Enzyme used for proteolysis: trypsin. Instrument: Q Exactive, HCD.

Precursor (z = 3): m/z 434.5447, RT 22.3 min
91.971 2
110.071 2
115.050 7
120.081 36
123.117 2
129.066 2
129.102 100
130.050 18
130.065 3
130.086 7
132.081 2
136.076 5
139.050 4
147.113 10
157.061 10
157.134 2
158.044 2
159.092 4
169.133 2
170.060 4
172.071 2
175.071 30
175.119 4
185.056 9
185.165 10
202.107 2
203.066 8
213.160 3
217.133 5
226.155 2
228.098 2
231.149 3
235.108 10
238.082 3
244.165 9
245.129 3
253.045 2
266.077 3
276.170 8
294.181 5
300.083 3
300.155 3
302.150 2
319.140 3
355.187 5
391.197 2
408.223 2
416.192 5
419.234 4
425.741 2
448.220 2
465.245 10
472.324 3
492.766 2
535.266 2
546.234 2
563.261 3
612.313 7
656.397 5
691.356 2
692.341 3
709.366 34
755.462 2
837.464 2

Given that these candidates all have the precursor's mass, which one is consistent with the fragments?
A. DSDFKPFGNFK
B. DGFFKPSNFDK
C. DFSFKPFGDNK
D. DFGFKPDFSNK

DSDFKPFGNFK, choice A. The b and y ions that match come to 11 for A, 2 for B, 1 for C and 2 for D.

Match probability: 99%
Fragment annotation: {"y1-H2O": 129.102, "immonium F": 120.081, "y6": 709.366, "a2": 175.071, "y4": 465.245, "y1": 147.113, "b2-H2O": 185.056, "b2": 203.066, "y2-H2O": 276.170, "y5": 612.313, "y1-NH3": 130.086, "y6 2+": 355.187, "int. PFGN": 416.192, "y2": 294.181, "y7 2+": 419.234, "b3-H2O": 300.083, "int. FGN": 319.140, "y6-NH3": 692.341, "int. PFGNF": 563.261, "y3": 408.223, "int. PFG": 302.150, "y8 2+": 492.766, "y7": 837.464, "y3-NH3": 391.197, "y4-NH3": 448.220}